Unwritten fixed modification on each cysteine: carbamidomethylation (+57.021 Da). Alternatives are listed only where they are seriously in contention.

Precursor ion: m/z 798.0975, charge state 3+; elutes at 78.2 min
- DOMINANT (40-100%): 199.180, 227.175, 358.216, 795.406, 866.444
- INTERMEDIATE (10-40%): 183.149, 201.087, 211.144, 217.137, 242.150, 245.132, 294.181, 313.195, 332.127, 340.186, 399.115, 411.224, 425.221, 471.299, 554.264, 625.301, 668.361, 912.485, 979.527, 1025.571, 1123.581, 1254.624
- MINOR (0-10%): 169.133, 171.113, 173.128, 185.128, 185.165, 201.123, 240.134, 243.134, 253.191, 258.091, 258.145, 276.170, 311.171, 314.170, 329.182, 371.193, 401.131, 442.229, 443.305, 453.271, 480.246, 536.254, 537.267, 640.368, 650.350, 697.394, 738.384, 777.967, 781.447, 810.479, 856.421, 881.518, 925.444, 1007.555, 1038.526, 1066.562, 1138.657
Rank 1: IIMLPLEASGLMGSIAGIAEMFK (confident)
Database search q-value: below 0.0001 | From protein: Protein QmcA (VSAL_II0280, B6EQQ6) | Residues: 278-300 | Precursor neutral mass: 2391.271 Da | Residues whose order the peaks leave open: P5-L6, S9-G10, F22-K23
Interpreted peaks: int GL 171.113 | int SI-CO 173.128 | int LP-CO 183.149 | int IA 185.128 | a2 199.180 | int EA 201.087 | int SI 201.123 | int LP 211.144 | int IM-CO 217.137 | b2 227.175 | int SGL-H2O 240.134 | int IAG 242.150 | int LE 243.134 | int IM 245.132 | int SGL 258.145 | y2-H2O 276.170 | y2 294.181 | int LEA 314.170 | int ASGL 329.182 | int AEM 332.127 | int PLE 340.186 | b3 358.216 | int GIAE 371.193 | int PLEA 411.224 | y3 425.221 | a4 443.305 | int LPLE 453.271 | b4 471.299 | y4-H2O 536.254 | y4 554.264 | y5 625.301 | y6 738.384 | y7 795.406 | b7 810.479 | y17^2 856.421 | y8 866.444 | b8 881.518 | y9 979.527 | b10-H2O 1007.555 | b10 1025.571 | y10 1066.562 | y11 1123.581 | b11 1138.657 | y12 1254.624

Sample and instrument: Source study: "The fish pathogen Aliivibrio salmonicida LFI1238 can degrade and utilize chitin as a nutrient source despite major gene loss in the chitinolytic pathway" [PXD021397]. The sample material stems from Aliivibrio salmonicida LFI1238. Sample details: strain: LFI1238; medium: minimal medium with 1% beta-chitin as sole carbon source; time: mid-exponential phase. The protease here was trypsin. The instrument in this experiment was Q Exactive; ions were fragmented by HCD.